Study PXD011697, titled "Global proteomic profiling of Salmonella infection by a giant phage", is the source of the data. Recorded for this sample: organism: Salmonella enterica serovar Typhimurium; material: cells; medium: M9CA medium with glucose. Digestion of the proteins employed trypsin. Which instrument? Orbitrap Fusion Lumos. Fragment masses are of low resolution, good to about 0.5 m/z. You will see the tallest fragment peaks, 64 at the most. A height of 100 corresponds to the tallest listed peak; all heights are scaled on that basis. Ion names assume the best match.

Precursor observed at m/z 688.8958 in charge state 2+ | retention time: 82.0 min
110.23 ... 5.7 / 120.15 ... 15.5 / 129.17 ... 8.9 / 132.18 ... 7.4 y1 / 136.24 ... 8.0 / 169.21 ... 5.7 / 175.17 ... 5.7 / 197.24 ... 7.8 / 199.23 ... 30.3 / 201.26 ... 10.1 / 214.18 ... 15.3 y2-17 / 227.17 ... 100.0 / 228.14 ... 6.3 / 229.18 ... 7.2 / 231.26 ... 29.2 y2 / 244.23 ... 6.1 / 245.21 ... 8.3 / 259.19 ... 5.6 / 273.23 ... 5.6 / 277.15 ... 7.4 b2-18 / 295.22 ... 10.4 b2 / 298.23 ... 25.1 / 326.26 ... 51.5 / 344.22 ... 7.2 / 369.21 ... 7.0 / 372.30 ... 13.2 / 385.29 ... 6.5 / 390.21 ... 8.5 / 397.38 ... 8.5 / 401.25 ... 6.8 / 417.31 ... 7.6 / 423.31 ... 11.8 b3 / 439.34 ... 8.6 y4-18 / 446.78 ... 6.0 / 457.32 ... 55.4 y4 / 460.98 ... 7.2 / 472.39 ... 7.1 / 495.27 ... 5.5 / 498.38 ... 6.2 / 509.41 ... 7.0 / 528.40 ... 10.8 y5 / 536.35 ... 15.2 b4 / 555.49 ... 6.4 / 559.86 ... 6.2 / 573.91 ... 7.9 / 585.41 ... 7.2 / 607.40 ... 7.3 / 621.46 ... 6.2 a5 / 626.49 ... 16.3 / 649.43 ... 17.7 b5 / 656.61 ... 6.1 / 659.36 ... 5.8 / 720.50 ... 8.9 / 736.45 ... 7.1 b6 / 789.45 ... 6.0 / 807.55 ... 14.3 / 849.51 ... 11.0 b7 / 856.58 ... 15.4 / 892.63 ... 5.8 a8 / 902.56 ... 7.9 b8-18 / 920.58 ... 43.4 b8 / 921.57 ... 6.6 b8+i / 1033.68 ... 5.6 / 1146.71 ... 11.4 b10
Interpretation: FM[Oxidation]KIISLAPEVL
Confidence: 99%
Intensity explained: 35%
Backbone bonds with an ion: 9 of 11
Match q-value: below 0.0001
Precursor neutral mass: 1375.777 Da
Residues the ladder does not order: F1-M2, P9-E10